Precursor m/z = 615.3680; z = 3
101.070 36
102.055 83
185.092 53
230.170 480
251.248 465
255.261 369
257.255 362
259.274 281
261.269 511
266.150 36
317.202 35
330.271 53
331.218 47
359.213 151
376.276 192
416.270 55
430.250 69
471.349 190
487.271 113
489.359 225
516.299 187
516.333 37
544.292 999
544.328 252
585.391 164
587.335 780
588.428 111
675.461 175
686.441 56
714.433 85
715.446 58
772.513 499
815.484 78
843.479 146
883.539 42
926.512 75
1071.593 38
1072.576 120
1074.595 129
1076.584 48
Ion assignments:
| m/z | ion |
|---|---|
| 772.513 | y5 |
| 230.170 | cleaved tag |
| 489.359 | y2 |
| 376.276 | y1 |
| 471.349 | b2 |
| 675.461 | y4 |
| 585.391 | b3 |
| 843.479 | b5 |
| 1072.576 | b7 |
| 588.428 | y3 |
| 714.433 | b4 |
| 102.055 | imm. E |
| 815.484 | a5 |
| 926.512 | b6-H2O |
| 686.441 | a4 |
| 330.271 | a1 |
| 883.539 | y6-NH3 |
| 101.070 | imm. Q |
Suggested sequence: K[TMT6plex]LNEETQPSVLK[TMT6plex] 0.95
Mods: a TMT 6/10/11-plex tag on K1 and a TMT 6/10/11-plex tag on K12; Backbone bonds with an ion: 9 of 11; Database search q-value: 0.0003; Precursor neutral mass: 1843.082 Da; Stretches of unproven order: K1-L2, T6-Q7

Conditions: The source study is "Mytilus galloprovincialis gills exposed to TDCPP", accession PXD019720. Species of origin: Mytilus galloprovincialis. Recorded for this sample: run type: fraction series; material: gills; mixed conditions: control, solvent control (acetone) and TDCPP 10 µg/L at 7 and 28 days; extract: high pH reversed-phase peptide fraction; fraction: fraction 4. Digestion was done with trypsin. Spectra from LTQ Orbitrap Elite.